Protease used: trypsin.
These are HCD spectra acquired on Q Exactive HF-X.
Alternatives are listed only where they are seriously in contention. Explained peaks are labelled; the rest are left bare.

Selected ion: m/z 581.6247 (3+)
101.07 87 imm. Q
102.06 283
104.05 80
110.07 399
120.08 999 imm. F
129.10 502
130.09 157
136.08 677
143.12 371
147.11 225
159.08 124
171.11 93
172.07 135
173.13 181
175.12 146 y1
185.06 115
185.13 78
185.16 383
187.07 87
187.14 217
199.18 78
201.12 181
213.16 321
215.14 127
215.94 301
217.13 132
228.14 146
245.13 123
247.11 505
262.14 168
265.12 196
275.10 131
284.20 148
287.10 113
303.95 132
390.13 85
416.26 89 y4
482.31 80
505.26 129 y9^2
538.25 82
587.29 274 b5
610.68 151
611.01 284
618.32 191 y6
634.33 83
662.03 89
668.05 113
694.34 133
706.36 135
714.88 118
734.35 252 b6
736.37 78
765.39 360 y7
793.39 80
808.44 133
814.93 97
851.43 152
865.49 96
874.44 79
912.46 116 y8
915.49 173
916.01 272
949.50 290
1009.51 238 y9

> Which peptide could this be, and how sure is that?
1. RQSNTFPFFSDGLAR: almost certain

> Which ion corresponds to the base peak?
The peak at m/z 120.08 comes from imm. F, that is, the immonium ion of phenylalanine.

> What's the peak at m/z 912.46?
The ion y8 gives the peak at m/z 912.46; it corresponds to the last 8 residues (FFSDGLAR), charge 1+.

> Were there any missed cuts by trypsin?
The missed-cleavage count is 1, with no cut after R1.